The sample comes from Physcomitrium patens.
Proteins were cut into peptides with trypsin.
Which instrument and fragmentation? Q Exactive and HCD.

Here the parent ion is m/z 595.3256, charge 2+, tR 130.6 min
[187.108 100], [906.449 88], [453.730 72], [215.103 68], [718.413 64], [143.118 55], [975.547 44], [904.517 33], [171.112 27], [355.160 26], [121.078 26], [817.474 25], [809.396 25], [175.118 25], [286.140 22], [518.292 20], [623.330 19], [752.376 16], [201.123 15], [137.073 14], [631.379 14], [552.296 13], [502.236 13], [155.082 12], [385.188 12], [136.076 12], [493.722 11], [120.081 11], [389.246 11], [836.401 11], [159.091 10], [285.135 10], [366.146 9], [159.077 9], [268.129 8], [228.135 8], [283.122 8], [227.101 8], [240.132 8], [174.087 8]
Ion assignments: 175.118 [y1 +R], 389.246 [y3 +TL], 518.292 [y4 +E], 631.379 [y5 +I], 718.413 [y6 +S], 817.474 [y7 +V], 904.517 [y8 +S], 975.547 [y9 +A], 215.103 [b2 +DV], 286.140 [b3 +A], 268.129 [b3-H2O], 355.160 [b4-H2O], 187.108 [a2], 143.118 [internal VA-CO], 159.077 [internal AS], 171.112 [internal VA], 201.123 [internal SI]
Match: DVASVSIETLR
Match confidence: near certain
Monoisotopic mass: 1188.6350 Da
Backbone bonds with an ion: 8 of 10
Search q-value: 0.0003
From protein: L-threonate dehydrogenase (LOC112275917, A0A2K1IJ05)
Residues: 847-857
Species: Physcomitrium patens
Residues whose order the peaks leave open: D1-V2, T9-L10